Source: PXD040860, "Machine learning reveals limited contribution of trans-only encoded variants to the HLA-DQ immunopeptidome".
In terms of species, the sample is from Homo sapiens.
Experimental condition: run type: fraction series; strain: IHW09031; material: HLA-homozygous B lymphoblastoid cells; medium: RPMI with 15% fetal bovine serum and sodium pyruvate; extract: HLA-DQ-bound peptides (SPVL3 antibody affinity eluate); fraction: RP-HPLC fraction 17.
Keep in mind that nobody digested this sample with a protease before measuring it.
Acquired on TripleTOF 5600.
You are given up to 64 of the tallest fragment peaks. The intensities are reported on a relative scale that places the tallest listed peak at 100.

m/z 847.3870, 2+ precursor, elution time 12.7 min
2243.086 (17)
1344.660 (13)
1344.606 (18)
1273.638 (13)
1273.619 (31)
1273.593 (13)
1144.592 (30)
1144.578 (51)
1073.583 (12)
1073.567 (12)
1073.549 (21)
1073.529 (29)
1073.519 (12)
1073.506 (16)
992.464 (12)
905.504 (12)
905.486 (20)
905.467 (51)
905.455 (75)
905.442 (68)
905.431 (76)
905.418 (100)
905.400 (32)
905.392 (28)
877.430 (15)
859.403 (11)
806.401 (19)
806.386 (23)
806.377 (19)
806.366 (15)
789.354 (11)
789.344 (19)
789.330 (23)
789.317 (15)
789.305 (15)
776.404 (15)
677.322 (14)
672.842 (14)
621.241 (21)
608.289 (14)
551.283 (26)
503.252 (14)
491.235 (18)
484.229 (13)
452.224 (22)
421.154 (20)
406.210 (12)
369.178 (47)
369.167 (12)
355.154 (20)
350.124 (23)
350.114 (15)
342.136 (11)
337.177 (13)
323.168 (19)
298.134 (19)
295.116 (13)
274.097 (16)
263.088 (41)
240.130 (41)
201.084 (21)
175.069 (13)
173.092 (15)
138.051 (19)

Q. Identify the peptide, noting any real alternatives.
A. VPGPAEGPAEPAAEASDE
Confidence: 99%

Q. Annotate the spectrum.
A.
* 263.088 = y(2)
* 323.168 = internal-PGPA
* 350.124 = y(3)
* 369.178 = internal-AEPA
* 421.154 = y(4)
* 551.283 = b(6)
* 608.289 = b(7)
* 621.241 = y(6)
* 776.404 = b(9)
* 789.330 = y(8)
* 905.431 = b(10)
* 1073.529 = b(12)
* 1144.578 = b(13)
* 1273.593 = b(14)
* 1344.660 = b(15)

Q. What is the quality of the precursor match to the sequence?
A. The theoretical value, m/z 847.3812, yields a relative error of +6.8 ppm.

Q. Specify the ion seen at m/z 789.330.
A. The peak at m/z 789.330 is the ion y(8), which here means the last 8 residues (PAAEASDE), charge 1+.

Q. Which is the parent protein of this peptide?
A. Transmembrane protein 132A (TMEM132A, Q24JP5), residues 514 to 531.

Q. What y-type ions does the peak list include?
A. y2, y3, y4, y6 and y8.